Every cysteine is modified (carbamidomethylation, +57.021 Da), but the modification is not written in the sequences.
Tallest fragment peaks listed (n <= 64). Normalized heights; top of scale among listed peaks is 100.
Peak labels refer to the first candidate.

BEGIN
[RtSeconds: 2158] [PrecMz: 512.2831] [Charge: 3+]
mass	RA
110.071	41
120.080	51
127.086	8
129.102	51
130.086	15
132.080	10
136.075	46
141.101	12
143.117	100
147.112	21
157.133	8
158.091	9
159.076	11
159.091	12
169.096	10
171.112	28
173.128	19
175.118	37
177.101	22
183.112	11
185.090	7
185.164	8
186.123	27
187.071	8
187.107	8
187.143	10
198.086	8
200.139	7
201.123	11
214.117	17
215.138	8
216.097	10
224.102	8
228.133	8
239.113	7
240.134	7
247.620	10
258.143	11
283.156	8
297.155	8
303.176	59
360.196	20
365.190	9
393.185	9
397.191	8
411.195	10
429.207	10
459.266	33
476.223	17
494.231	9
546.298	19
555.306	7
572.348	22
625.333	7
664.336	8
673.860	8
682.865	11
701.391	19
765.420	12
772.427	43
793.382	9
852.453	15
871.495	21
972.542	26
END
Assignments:
* 175.118 = y1
* 360.196 = y3
* 459.266 = y4
* 572.348 = y5
* 701.391 = y6
* 772.427 = y7
* 871.495 = y8
* 972.542 = y9
* 555.306 = y10++
* 682.865 = y13++
* 171.112 = b2
* 664.336 = b7
* 158.091 = y1-NH3
* 546.298 = y10-H2O++
* 625.333 = y12-H2O++
* 673.860 = y13-H2O++
* 143.117 = a2
* 141.101 = AP-CO internal
* 159.076 = SA internal
* 169.096 = AP internal
* 173.128 = TV-CO internal
* 183.112 = TV-H2O internal
* 185.090 = PS internal
* 186.123 = VN-CO internal
* 201.123 = TV internal
* 214.117 = VN internal
* 239.113 = HT internal
* 393.185 = PSAH internal
* 494.231 = PSAHT internal
* 110.071 = Imm-H
Suggested sequence: VAPSAHTVAEIVNAR
Confidence in the match: 99%
Modified residues: none
Precursor mass error: +0.7 ppm
Share of listed intensity explained: 54%
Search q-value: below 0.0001
Neutral mass: 1533.827 Da

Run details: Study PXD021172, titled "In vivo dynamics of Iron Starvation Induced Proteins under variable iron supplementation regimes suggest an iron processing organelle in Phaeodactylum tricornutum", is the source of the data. Sampled organism(s): Phaeodactylum tricornutum. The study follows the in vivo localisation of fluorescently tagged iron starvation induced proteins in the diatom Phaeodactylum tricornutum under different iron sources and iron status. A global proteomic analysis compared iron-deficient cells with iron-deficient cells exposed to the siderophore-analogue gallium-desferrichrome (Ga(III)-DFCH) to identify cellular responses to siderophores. The sample: material: cells. Proteins were cut into peptides with trypsin. Data were collected on Q Exactive Plus.